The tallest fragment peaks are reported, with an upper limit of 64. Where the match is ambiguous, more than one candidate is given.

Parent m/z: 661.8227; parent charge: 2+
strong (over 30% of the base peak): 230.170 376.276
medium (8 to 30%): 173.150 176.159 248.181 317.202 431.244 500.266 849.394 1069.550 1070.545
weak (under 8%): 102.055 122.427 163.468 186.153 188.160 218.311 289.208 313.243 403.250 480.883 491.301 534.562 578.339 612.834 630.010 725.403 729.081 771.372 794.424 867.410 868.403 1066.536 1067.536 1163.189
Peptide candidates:
1. [TMT6plex]-SNS[Phospho]FSDK[TMT6plex] (0.99)
Intensity explained: 69% | Cleavages seen: 6 of 6 | Observed mass: 1321.631 Da
Identified fragments:
| m/z | ion |
|---|---|
| 376.276 | y1 |
| 491.301 | y2 |
| 578.339 | y3 |
| 725.403 | y4 |
| 317.202 | b1 |
| 431.244 | b2 |
| 794.424 | y5-H3PO4 |
| 500.266 | b3-H3PO4 |
| 849.394 | b6-H3PO4 |
| 289.208 | a1 |
| 403.250 | a2 |
| 612.834 | p-H3PO4^2 |
| 230.170 | whole tag |

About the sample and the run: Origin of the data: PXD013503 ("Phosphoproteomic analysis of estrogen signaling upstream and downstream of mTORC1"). The sample under study is from Homo sapiens. Recorded for this sample: strain: MCF-7; material: cells; mixed conditions: estrogen; estrogen plus rapamycin. The data come from Q Exactive.